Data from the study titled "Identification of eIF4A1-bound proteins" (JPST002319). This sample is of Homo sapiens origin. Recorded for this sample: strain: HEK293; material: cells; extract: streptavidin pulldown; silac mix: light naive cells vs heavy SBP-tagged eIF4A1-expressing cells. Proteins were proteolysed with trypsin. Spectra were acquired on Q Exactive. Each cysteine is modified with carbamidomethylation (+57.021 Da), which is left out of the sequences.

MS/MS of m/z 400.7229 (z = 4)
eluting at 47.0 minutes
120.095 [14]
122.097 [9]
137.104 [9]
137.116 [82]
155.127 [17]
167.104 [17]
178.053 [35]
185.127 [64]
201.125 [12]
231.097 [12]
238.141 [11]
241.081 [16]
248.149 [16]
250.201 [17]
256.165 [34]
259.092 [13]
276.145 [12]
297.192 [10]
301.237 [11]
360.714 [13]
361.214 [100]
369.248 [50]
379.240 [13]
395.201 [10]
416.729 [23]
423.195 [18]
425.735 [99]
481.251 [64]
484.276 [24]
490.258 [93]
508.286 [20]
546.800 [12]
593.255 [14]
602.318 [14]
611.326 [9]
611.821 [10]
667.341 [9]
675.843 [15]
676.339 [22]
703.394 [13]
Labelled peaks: 185.13 y1 +R(+10), 256.17 y2 +A, 369.25 y3 +I, 484.28 y4 +D, 361.21 y6++ +AR(+10), 425.74 y7++ +E, 490.26 y8++ +E, 546.80 y9++ +L, 611.33 y10++ +E, 675.84 y11++ +E, 250.20 b2 +LK(+8), 379.24 b3 +E, 508.29 b4 +E, 416.73 y7-H2O++, 481.25 y8-H2O++, 602.32 y10-H2O++, 231.10 int(EE-CO), 241.08 int(EE-H2O), 259.09 int(EE), 395.20 int(K(+8)EE), 676.34 y11++ iso1
Peptide candidates: {"LK(+8)EELEEAR(+10)DIAR(+10)": "99%"}
Mods: a heavy SILAC label on K2, a heavy SILAC label on R9 and a heavy SILAC label on R13 | Molecular formula: C48[13C]18H114N10[15N]10O24 | Calculated monoisotopic mass: 1598.8622 Da | Mass error: +0.2 ppm | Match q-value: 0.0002 | Source protein: Eukaryotic translation initiation factor 4 gamma 1 (EIF4G1, Q04637) | Position in protein: 880-892